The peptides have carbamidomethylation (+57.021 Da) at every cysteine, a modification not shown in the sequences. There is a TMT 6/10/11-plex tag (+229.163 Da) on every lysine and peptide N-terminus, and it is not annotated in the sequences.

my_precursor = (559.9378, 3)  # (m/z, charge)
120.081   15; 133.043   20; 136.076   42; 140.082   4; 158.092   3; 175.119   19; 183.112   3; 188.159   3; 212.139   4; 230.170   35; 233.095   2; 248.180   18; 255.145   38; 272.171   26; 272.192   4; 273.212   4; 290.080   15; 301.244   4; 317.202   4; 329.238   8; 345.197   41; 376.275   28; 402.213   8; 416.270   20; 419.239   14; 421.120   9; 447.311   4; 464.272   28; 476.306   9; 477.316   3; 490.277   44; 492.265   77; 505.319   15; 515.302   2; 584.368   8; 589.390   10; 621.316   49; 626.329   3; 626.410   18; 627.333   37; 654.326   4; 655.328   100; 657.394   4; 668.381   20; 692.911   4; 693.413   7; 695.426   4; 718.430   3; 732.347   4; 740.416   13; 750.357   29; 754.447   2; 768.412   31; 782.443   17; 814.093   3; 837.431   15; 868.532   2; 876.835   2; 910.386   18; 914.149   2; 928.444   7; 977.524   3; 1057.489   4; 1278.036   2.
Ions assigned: 175.119 [y1 +R] | 272.171 [y2 +P] | 419.239 [y3 +F] | 490.277 [y4 +A] | 621.316 [y5 +M] | 750.357 [y6 +E] | 910.386 [y7 +C] | 345.197 [b1 +D] | 492.265 [b2 +F] | 655.328 [b3 +Y] | 768.412 [b4 +L] | 928.444 [b5 +C] | 1057.489 [b6 +E] | 158.092 [y1-NH3] | 255.145 [y2-NH3] | 402.213 [y3-NH3] | 732.347 [y6-H2O] | 317.202 [a1] | 464.272 [a2] | 627.333 [a3] | 740.416 [a4] | 290.080 [int CE] | 421.120 [int CEM] | 120.081 [immonium F] | 133.043 [immonium C(cam)] | 136.076 [immonium Y] | 230.170 [whole tag]
Match: DFYLCEMAFPR
Confidence in the match: 0.99
Explained intensity: 73%
Bond coverage: 10 of 10
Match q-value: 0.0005
From protein: Interleukin enhancer-binding factor 2 (ILF2, Q12905)
Organism: Homo sapiens
Termini: one end was not made by the enzyme

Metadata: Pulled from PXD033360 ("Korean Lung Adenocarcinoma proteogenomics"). This sample is of Homo sapiens origin. Conditions of this sample: material: lung tissue; clinical group: never-smoker lung adenocarcinoma without EGFR or ALK alteration; extract: tryptic peptides, high-pH reversed-phase fraction, global proteome; fraction: 22. Digestion of the proteins employed trypsin. Precursors were fragmented using HCD; instrument: Q Exactive.